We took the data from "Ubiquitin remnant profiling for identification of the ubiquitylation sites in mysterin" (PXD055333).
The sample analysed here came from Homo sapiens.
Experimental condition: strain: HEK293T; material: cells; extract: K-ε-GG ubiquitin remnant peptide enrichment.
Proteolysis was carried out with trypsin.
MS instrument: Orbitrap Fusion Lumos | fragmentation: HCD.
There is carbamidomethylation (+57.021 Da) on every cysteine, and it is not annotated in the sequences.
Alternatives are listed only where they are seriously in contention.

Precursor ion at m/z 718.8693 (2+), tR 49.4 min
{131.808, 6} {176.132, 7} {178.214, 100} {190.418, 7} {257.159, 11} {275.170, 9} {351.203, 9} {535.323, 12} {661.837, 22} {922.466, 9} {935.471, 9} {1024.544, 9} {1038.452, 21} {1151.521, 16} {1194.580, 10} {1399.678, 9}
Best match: K(+114.04)GNTMQQFLQK
Reliability: good
Molecular formula: C61H101N19O19S
Precursor error: -0.1 ppm
Matched intensity: 20%
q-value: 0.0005
Protein match: Protein FAM50A (FAM50A, Q14320)
Position in protein: 219-229
Residues whose order the peaks leave open: G2-T4, M5-Q7, F8-L9, Q10-K11
Fragment assignments:
535.32 y4
257.16 y2-H2O
1194.58 y10
275.17 y2
922.47 y7